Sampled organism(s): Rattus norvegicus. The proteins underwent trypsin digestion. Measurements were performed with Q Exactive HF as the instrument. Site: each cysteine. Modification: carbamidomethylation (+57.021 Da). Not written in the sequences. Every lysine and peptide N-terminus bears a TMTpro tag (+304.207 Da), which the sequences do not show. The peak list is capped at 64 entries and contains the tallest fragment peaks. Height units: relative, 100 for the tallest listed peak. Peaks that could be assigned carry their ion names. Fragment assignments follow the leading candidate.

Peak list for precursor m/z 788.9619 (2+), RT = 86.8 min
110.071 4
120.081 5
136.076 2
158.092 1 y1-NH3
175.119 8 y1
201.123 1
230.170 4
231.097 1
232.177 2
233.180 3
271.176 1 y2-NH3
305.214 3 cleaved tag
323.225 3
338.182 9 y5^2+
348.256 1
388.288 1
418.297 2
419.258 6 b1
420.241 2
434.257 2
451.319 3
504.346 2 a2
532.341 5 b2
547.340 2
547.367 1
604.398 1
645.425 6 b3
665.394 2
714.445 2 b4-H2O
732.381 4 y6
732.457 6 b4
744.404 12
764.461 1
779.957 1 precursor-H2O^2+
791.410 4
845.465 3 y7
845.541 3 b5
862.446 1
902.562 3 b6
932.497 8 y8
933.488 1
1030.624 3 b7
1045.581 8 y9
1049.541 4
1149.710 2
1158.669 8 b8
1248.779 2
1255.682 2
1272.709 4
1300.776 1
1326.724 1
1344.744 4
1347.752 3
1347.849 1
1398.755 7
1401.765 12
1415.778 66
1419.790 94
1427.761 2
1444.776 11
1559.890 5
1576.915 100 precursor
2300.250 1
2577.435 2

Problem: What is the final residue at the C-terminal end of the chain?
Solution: Arginine, i.e. R.

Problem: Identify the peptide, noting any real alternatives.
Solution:
#1 NLLSLGQQMLR (prob. 0.99)

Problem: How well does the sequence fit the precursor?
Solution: Against the calculated m/z of 788.9618, the error is +0.1 ppm.

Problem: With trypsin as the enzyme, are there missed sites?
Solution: Count: 0.

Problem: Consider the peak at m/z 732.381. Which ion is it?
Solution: m/z 732.381 corresponds to y6, i.e. the last 6 residues (GQQMLR), charge 1+.